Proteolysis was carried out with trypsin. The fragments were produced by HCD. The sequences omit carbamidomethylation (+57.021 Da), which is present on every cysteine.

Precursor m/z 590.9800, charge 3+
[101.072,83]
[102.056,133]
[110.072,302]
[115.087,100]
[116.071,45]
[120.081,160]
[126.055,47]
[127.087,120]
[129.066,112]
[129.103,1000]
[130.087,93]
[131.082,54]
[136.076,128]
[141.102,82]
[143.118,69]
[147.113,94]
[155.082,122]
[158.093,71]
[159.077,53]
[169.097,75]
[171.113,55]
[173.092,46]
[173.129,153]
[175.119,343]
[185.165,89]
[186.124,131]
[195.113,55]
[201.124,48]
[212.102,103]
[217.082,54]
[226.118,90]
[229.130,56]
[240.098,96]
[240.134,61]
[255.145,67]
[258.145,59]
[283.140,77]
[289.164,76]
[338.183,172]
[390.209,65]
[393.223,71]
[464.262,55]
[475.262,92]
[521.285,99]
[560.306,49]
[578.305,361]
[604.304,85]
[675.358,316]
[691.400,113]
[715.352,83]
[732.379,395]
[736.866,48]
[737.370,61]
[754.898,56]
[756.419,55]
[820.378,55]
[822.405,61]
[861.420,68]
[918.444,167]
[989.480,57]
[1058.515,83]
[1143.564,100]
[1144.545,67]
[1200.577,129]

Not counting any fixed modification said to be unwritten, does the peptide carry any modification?
No modification to report.

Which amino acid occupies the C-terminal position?
Arginine (R)

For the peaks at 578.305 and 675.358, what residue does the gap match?
The two peaks differ by 97.053; this matches proline (P), residue mass 97.053.

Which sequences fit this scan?
KGISGKGPGAGEGPGGAFAR
Reliability: secure

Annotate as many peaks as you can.
- 101.072: int(GA-CO)
- 102.056: imm E
- 120.081: imm F
- 127.087: int(GP-CO)
- 129.066: int(GA)
- 141.102: b3-H2O++
- 143.118: int(GI-CO)
- 155.082: int(GP)
- 158.093: y1-NH3
- 169.097: b2-NH3
- 171.113: int(GI)
- 173.129: int(IS-CO)
- 175.119: y1
- 186.124: b2
- 201.124: int(IS)
- 212.102: int(GPG)
- 226.118: int(PGA)
- 229.130: y2-NH3
- 240.134: int(GIS-H2O)
- 258.145: int(GIS)
- 283.140: int(GPGA)
- 338.183: y7++
- 393.223: y3
- 464.262: y4
- 521.285: y5
- 578.305: y6
- 675.358: y7
- 715.352: y8-NH3
- 732.379: y8
- 736.866: y17++
- 737.370: y17++ iso1
- 861.420: y9
- 918.444: y10
- 989.480: y11
- 1143.564: y13
- 1200.577: y14

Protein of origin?
WAS protein family homolog 2 (WASH2P, Q6VEQ5), residues 421 to 440; the same sequence is also encoded elsewhere (other genes: 2).

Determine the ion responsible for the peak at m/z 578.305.
What appears at m/z 578.305 is y6, namely the last 6 residues (GGAFAR), charge 1+.

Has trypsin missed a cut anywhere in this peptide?
2 left uncut: after K1 and K6.

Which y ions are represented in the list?
y1, y3, y4, y5, y6, y7, y8, y9, y10, y11, y13, y14 and y17.